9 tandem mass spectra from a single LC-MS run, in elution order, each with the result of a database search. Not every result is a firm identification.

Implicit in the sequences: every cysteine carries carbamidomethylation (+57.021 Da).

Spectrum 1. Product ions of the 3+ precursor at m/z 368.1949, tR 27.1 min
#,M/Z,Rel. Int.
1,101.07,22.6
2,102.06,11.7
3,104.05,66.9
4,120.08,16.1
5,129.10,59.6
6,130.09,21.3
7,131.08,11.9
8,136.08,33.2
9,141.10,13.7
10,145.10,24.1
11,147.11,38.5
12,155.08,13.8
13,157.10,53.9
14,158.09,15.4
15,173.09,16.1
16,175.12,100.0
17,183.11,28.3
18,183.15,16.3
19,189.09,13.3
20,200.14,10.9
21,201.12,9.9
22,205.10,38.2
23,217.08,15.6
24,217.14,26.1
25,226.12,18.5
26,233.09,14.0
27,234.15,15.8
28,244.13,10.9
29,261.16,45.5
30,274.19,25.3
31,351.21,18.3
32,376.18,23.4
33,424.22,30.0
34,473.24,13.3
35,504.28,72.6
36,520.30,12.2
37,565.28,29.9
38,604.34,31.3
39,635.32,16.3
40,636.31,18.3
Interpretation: no peptide assigned

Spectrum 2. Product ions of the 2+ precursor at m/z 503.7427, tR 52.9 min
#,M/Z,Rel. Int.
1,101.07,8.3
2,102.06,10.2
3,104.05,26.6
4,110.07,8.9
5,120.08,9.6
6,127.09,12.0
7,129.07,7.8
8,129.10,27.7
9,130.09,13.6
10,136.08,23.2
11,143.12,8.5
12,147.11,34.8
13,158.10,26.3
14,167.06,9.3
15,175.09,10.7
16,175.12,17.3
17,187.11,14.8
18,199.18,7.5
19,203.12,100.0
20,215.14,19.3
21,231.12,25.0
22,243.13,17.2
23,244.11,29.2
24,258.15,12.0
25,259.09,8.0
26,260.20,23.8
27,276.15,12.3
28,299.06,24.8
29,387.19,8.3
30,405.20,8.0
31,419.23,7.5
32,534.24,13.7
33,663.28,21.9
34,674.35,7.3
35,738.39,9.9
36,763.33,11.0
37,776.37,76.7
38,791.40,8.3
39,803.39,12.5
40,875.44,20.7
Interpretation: MVLEEEEK
Confidence: 0.99
Other candidates: none
PTMs: none
Intensity explained: 60%
Residues whose order the peaks leave open: none
Ions assigned: 102.06 -> imm(E) | 104.05 -> imm(M) | 129.10 -> y1-H2O | 130.09 -> y1-NH3 | 147.11 -> y1 | 203.12 -> a2 | 215.14 -> internal LE-CO | 231.12 -> b2 | 243.13 -> internal LE | 258.15 -> y2-H2O | 259.09 -> internal EE | 276.15 -> y2 | 387.19 -> y3-H2O | 405.20 -> y3 | 534.24 -> y4 | 663.28 -> y5 | 776.37 -> y6 | 875.44 -> y7

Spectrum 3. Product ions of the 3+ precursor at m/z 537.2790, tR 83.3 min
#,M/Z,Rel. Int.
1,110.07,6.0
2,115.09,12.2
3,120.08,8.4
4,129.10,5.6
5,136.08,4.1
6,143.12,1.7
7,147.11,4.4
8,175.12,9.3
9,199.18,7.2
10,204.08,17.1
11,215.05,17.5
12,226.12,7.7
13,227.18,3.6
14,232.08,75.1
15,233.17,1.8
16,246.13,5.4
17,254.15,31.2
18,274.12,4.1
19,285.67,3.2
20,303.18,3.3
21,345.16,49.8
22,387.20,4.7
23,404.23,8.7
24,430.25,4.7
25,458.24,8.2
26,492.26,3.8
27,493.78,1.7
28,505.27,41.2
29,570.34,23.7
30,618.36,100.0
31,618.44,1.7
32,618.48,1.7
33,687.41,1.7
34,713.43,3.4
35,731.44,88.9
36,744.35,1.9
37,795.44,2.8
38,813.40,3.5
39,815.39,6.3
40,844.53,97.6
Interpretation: QHPYFAAPQPGIQR
Confidence: 0.55
Other candidates: other (0.45)
Ions assigned: 110.07 -> imm(H) | 120.08 -> imm(F) | 136.08 -> imm(Y) | 175.12 -> y1 | 285.67 -> y5++ | 303.18 -> y2 | 570.34 -> y5 | 744.35 -> b6 | 795.44 -> y7 | 815.39 -> b7

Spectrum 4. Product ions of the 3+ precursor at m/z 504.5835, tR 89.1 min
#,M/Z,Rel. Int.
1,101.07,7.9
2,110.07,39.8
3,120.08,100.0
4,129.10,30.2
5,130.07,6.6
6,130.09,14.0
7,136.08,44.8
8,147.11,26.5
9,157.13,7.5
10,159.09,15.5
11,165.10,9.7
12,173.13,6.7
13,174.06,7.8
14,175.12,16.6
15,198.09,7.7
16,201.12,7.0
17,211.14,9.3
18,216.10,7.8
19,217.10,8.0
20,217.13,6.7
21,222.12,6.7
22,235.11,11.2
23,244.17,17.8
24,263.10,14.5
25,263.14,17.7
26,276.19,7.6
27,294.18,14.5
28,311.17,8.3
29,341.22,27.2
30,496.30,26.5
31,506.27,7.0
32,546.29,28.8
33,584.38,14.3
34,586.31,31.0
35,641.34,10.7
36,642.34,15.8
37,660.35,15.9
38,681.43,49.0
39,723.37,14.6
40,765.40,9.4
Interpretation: FDSAPGTIHPGAWR
Confidence: 0.85
Other candidates: other (0.15)
PTMs: none
Intensity explained: 38%
Residues whose order the peaks leave open: F1-D2, S3-A4, P5-I8, P10-W13
Ions assigned: 110.07 -> imm(H) | 120.08 -> imm(F) | 159.09 -> imm(W) | 175.12 -> y1 | 235.11 -> a2 | 263.10 -> b2 | 506.27 -> internal PGTIH | 546.29 -> y10++ | 586.31 -> y5 | 723.37 -> y6

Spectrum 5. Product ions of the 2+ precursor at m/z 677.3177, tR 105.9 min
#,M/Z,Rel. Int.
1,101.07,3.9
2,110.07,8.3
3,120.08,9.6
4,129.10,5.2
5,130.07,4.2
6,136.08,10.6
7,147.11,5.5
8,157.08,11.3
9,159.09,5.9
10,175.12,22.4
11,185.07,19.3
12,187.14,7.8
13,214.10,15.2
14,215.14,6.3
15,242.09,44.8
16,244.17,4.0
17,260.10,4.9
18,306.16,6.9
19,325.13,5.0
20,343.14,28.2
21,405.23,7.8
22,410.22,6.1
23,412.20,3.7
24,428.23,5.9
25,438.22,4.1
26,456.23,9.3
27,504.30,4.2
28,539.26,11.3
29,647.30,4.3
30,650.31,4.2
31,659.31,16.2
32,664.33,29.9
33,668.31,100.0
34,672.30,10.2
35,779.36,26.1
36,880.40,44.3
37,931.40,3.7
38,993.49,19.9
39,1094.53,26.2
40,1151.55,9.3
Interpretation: no peptide assigned

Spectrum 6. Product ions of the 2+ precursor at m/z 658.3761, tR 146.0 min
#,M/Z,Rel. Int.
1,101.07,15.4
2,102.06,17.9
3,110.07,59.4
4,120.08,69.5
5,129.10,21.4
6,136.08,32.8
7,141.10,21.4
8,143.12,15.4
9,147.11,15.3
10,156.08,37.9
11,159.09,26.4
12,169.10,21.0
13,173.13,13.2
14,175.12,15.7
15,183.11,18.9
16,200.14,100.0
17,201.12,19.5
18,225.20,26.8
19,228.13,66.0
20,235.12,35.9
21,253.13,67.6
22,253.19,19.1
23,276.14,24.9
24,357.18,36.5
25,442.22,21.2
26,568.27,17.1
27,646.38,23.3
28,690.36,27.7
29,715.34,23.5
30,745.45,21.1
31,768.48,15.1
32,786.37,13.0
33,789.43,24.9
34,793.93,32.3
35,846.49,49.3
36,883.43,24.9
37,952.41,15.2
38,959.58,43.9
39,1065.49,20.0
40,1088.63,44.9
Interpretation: none found

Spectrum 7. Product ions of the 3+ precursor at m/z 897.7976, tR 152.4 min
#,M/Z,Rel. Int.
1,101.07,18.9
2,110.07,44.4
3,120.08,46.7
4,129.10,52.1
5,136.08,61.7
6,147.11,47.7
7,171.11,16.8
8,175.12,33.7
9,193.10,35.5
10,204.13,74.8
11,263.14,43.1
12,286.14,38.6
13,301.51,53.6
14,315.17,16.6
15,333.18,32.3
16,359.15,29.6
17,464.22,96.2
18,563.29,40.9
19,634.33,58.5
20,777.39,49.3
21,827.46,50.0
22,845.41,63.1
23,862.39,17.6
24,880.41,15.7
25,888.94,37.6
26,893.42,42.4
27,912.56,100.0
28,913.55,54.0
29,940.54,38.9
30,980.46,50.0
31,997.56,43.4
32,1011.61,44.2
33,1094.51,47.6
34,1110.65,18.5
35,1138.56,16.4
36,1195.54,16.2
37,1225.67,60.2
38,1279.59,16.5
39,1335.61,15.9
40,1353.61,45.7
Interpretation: not identified

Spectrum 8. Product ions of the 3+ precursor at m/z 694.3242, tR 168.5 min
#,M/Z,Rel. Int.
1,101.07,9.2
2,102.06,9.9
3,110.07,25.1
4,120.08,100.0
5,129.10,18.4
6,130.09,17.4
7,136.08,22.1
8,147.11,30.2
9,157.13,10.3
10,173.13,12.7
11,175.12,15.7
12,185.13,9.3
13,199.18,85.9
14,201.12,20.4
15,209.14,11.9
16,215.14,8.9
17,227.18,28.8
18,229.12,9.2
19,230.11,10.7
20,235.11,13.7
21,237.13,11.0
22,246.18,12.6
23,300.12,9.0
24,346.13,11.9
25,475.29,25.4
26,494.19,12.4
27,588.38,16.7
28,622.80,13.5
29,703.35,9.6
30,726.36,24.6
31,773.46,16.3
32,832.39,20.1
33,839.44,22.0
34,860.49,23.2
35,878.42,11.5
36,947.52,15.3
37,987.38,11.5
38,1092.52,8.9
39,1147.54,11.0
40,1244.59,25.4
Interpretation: not identified

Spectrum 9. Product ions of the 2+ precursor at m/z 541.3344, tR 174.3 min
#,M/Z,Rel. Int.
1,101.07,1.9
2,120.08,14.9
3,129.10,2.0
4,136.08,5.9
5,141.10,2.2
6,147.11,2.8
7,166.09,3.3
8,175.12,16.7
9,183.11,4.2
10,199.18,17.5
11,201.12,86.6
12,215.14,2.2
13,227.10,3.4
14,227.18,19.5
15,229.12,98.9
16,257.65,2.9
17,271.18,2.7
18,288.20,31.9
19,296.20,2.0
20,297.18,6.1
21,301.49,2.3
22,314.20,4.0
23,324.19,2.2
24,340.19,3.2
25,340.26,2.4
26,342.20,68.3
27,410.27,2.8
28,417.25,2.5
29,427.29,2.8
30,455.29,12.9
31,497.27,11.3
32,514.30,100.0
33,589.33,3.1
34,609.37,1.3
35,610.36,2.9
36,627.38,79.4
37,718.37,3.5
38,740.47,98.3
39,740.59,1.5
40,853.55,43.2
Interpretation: DLLLLPELR
Confidence: 0.98
Other candidates: none
PTMs: none
Intensity explained: 92%
Residues whose order the peaks leave open: D1-L2
Ions assigned: 175.12 -> y1 | 199.18 -> internal LL-CO | 201.12 -> a2 | 227.10 -> internal PE | 227.18 -> internal LL | 229.12 -> b2 | 257.65 -> y4++ | 271.18 -> y2-NH3 | 288.20 -> y2 | 324.19 -> b3-H2O | 340.19 -> internal LPE | 340.26 -> internal LLL | 342.20 -> b3 | 417.25 -> y3 | 427.29 -> a4 | 455.29 -> b4 | 497.27 -> y4-NH3 | 514.30 -> y4 | 609.37 -> y5-H2O | 610.36 -> y5-NH3 | 627.38 -> y5 | 740.47 -> y6 | 853.55 -> y7

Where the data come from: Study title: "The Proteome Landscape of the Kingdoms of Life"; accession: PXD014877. The sample: organism: Gallus gallus; fraction: high-pH fraction 7. For digestion, trypsin was used. Peptides were fragmented with HCD and the spectra were recorded on Q Exactive.